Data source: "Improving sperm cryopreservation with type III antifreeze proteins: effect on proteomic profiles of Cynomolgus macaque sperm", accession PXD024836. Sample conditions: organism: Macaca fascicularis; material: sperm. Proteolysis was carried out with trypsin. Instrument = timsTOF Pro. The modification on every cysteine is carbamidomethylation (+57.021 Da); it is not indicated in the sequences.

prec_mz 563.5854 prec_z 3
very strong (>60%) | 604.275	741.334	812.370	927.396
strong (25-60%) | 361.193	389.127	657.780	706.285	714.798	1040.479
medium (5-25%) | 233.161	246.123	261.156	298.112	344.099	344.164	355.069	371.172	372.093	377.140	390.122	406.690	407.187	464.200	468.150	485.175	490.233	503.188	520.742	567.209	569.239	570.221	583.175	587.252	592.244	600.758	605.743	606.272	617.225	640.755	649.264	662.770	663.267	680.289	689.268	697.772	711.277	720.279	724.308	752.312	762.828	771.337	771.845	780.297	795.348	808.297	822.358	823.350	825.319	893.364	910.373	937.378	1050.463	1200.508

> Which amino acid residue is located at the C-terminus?
Arginine, written R.

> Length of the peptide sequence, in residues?
13 residues long.

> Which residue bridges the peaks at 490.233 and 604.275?
The step is 114.042; asparagine (N) has residue mass 114.043 and matches it.

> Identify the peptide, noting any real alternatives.
FINNCLDAHNEWR
Estimated probability: 99%

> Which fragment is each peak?
a(2) 233.161, b(2) 261.156, y(2)-NH3 344.164, y(2) 361.193, y(5)^2 371.172, y(6)^2 406.690, y(7)^2 464.200, y(3) 490.233, NCLD internal 503.188, y(8)^2 520.742, y(4)-NH3 587.252, y(9)-NH3^2 592.244, y(9)^2 600.758, y(4) 604.275, b(5) 649.264, y(10)^2 657.780, y(11)-NH3^2 706.285, y(11)^2 714.798, y(5)-NH3 724.308, y(5) 741.334, y(12)-NH3^2 762.828, y(12)^2 771.337, y(12)^2 iso1 771.845, y(6)-NH3 795.348, y(6) 812.370, y(7)-NH3 910.373, y(7) 927.396, y(8) 1040.479, y(9) 1200.508

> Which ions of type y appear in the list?
y2, y3, y4, y5, y6, y7, y8, y9, y10, y11 and y12.

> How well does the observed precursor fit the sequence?
Taking 563.5915 as the calculated m/z, the error equals -10.7 ppm.